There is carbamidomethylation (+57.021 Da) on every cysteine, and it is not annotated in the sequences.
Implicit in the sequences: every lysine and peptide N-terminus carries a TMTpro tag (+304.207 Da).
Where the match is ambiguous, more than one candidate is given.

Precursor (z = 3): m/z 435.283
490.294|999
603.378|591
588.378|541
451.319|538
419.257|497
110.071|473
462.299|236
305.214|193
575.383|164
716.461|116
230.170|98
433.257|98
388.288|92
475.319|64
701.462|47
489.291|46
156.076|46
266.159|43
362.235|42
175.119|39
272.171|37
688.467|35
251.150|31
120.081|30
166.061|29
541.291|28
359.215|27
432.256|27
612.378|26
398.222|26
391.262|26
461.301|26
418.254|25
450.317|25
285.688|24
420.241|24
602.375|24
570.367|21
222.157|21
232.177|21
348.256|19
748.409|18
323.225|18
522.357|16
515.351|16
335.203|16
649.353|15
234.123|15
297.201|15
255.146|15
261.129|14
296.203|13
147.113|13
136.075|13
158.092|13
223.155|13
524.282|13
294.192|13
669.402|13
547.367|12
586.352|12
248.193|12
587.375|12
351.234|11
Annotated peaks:
110.071	imm H
305.214	whole tag
335.203	b4++
362.235	b1
418.254	b6-H2O++
451.319	y1
475.319	b2
522.357	y2
612.378	b3
669.402	b4
Candidate peptides:
1. GIHGLAK [probable]
Formula: C47[13C]14H104N12[15N]4O14; Theoretical neutral mass: 1302.8269 Da; Matched intensity: 24%; Bonds covered: 6 of 6; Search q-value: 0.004; From protein: Flap endonuclease 1 (Fen1, P39749); Order taken from the database: none

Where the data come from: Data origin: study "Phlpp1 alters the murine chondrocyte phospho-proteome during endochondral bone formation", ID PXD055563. Taxon: Mus musculus. The sample: material: chondrocytes; extract: total protein (unenriched); fraction: 03. Proteins were proteolysed with trypsin. Instrument = Orbitrap Fusion Lumos.